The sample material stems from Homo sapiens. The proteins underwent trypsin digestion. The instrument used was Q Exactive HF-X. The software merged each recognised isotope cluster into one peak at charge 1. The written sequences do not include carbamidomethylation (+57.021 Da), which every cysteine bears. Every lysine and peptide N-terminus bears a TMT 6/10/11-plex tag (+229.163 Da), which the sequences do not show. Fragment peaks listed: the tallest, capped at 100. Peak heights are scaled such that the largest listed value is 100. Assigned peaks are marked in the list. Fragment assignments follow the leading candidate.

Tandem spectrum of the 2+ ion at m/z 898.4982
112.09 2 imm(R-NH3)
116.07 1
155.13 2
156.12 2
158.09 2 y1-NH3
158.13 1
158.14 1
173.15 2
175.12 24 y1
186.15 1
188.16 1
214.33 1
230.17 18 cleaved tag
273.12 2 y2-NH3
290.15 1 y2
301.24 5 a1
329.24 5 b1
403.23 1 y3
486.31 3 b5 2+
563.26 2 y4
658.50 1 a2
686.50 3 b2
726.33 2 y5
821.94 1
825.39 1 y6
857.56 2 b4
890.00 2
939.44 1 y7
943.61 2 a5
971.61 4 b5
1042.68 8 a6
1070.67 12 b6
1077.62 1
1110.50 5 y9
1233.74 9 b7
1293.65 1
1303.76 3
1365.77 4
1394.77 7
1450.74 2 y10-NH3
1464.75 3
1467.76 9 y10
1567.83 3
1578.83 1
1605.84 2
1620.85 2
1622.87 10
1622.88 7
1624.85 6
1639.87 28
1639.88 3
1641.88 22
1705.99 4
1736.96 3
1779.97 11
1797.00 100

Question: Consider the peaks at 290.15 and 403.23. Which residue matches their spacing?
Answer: Gap of 113.08 observed, consistent with residue mass 113.08 for leucine or isoleucine (L/I).

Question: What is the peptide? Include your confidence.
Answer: VKGNNVYCLDR (99%)